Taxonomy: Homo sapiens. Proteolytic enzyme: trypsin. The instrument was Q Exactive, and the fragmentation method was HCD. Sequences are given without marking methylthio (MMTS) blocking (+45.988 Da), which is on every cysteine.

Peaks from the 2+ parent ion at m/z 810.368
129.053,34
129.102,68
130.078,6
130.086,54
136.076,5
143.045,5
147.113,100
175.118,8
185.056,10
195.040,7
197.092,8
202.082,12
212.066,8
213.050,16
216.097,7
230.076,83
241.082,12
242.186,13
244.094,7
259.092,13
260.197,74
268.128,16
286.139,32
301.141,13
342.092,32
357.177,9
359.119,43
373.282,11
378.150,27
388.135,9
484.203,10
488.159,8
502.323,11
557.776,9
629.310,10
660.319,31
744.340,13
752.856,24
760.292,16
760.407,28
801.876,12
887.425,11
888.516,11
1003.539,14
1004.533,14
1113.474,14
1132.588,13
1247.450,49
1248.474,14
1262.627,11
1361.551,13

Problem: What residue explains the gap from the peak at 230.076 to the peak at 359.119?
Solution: Here the gap is 129.043, a match for glutamate (E) with its residue mass of 129.043.

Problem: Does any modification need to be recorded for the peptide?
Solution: The answer is no.

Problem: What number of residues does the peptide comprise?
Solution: A total of 13 residues.

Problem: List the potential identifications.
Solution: DNEEEDKEEEIIK (confidence 99%)

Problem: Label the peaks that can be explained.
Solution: {"129.102": "y1-H2O", "130.086": "y1-NH3", "147.113": "y1", "202.082": "a2", "212.066": "b2-H2O", "213.050": "b2-NH3", "216.097": "internal NE-CO", "230.076": "b2", "241.082": "internal EE-H2O", "242.186": "y2-H2O", "244.094": "internal NE", "259.092": "internal EE", "260.197": "y2", "342.092": "b3-NH3", "359.119": "b3", "373.282": "y3", "388.135": "internal EEE", "488.159": "b4", "502.323": "y4", "557.776": "y9-H2O++", "744.340": "y12-NH3++", "752.856": "y12++", "760.407": "y6", "888.516": "y7", "1003.539": "y8", "1132.588": "y9", "1247.450": "b10"}

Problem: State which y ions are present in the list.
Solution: y1, y2, y3, y4, y6, y7, y8, y9 and y12.

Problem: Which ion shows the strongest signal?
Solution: The peak at m/z 147.113 belongs to y1, i.e. the last residue (K), charge 1+.

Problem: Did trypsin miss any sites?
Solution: 1 missed: after K7.